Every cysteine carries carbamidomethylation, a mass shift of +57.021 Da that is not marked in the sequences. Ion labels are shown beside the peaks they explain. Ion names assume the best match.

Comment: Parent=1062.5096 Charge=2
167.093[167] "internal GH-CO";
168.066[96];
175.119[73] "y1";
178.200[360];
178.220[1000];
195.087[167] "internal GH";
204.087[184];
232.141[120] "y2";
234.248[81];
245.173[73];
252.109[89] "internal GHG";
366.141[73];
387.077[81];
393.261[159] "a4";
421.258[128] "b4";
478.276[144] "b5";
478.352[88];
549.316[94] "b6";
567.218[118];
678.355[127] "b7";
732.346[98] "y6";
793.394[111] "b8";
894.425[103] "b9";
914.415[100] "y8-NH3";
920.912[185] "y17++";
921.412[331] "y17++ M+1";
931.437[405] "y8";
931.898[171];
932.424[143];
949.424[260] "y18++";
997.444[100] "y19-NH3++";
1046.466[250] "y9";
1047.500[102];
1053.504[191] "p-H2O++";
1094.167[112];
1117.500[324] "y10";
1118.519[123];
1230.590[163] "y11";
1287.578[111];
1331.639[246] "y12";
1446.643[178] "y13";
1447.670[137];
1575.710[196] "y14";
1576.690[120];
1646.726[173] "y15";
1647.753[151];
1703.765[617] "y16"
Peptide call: LLGHGAEDTLADQAANEWGR
Confidence: 99%
Not ruled out: -
Formula: C90H138N28O32; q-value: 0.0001; Measured neutral mass: 2123.005 Da; Order taken from the database: Q13-A14, A15-W18

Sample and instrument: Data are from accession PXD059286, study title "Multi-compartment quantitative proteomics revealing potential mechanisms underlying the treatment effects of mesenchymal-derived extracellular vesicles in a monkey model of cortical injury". The sample comes from Macaca mulatta. Conditions of this sample: material: depleted plasma; health: cortical injury of primary motor cortex; time: 14 days after injury (before second infusion). For digestion, trypsin was used. Mass spectrometer Orbitrap Fusion Lumos, fragmentation HCD.